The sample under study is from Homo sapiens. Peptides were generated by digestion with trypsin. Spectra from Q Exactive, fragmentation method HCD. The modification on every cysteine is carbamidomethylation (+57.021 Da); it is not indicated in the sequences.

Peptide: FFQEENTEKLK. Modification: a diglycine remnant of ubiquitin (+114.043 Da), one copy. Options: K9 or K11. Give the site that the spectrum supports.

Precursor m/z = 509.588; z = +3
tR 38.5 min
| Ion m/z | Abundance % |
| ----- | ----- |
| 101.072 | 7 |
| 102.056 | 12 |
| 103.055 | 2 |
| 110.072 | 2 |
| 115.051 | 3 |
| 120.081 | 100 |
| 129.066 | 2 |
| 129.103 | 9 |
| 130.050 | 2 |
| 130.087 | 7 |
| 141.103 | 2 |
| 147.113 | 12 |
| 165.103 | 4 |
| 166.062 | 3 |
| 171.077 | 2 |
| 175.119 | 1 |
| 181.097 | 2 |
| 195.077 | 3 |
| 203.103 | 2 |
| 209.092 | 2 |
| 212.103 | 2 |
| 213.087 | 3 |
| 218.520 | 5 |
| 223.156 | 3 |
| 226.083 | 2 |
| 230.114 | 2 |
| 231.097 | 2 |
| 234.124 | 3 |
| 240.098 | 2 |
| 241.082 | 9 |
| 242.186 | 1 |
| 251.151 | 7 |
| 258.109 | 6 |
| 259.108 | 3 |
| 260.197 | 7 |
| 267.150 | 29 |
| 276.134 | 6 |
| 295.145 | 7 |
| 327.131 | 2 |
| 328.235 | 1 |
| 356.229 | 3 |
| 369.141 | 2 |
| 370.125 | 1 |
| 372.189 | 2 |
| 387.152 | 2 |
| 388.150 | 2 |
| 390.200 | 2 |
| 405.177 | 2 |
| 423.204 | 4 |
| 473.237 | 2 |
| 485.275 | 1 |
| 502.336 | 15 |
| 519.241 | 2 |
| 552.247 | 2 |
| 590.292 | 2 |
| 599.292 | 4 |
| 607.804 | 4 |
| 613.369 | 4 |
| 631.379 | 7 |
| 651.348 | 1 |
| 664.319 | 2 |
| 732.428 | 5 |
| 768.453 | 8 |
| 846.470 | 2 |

The fragment evidence, y1 at 147.113 and y2 at 260.197, agrees with K9 but not with K11. Position of the modification: K9. Written out: FFQEENTEK[GG]LK.

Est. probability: 99%
Identified fragments:
- imm(Q), 101.072
- imm(E), 102.056
- imm(F), 120.081
- y1-H2O, 129.103
- y1-NH3, 130.087
- y1, 147.113
- TE-CO internal, 203.103
- TE-H2O internal, 213.087
- QE-CO internal, 230.114
- TE internal, 231.097
- QE-H2O internal, 240.098
- y2-H2O, 242.186
- QE internal, 258.109
- y2, 260.197
- a2, 267.150
- FQ internal, 276.134
- b2, 295.145
- K[GG]L-CO internal, 328.235
- K[GG]L internal, 356.229
- QEE-H2O internal, 369.141
- EK[GG] internal, 372.189
- QEE internal, 387.152
- FQE internal, 405.177
- b3, 423.204
- TEK[GG] internal, 473.237
- EK[GG]L internal, 485.275
- y3, 502.336
- b4, 552.247
- y9-H2O++, 607.804
- y4-H2O, 613.369
- y4, 631.379
- y5, 732.428
- y6, 846.470